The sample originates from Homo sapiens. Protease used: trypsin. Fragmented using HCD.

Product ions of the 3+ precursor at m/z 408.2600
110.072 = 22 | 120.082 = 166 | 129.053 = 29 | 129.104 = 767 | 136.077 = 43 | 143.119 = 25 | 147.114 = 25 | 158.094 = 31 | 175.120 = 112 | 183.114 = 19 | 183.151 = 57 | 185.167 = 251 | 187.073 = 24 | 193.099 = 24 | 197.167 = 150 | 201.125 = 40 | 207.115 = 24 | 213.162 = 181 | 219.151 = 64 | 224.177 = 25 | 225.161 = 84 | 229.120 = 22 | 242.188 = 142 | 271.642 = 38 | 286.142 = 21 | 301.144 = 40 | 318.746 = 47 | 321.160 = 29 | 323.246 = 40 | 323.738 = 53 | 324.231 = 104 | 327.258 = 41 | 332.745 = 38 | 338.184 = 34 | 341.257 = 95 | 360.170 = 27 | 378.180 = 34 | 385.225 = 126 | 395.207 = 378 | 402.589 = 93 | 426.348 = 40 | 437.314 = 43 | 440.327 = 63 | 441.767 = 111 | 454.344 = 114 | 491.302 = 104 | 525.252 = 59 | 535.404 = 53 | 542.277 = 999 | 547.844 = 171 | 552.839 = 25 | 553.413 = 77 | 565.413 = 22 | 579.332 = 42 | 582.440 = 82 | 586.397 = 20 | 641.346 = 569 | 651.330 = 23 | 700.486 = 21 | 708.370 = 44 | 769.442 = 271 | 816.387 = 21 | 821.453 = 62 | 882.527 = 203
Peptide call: KLVLKVFGYR
How sure: good
Close rivals: none
Molecular formula: C60H99N15O12; Theoretical neutral mass: 1221.7598 Da; Bonds covered: 9 of 9; From protein: 7-alpha-hydroxycholest-4-en-3-one 12-alpha-hydroxylase (CYP8B1, Q9UNU6); Residues: 105-114; Neutral mass: 1221.758 Da; Stretches of unproven order: none
Explained peaks: [(120.082, "immonium F"), (136.077, "immonium Y"), (158.094, "y(1)-NH3"), (175.120, "y(1)"), (185.167, "int(LV-CO)"), (213.162, "int(LV)"), (224.177, "b(2)-H2O"), (225.161, "b(2)-NH3"), (242.188, "b(2)"), (271.642, "y(4) 2+"), (321.160, "y(2)-NH3"), (323.246, "b(3)-H2O"), (324.231, "b(3)-NH3"), (332.745, "b(6)-NH3 2+"), (338.184, "y(2)"), (341.257, "b(3)"), (378.180, "y(3)-NH3"), (385.225, "y(6) 2+"), (395.207, "y(3)"), (402.589, "precursor-NH3 3+"), (426.348, "a(4)"), (437.314, "b(4)-NH3"), (440.327, "int(VLKV)"), (441.767, "y(7) 2+"), (454.344, "b(4)"), (491.302, "y(8) 2+"), (525.252, "y(4)-NH3"), (542.277, "y(4)"), (547.844, "y(9) 2+"), (565.413, "b(5)-NH3"), (582.440, "b(5)"), (641.346, "y(5)"), (769.442, "y(6)"), (882.527, "y(7)")]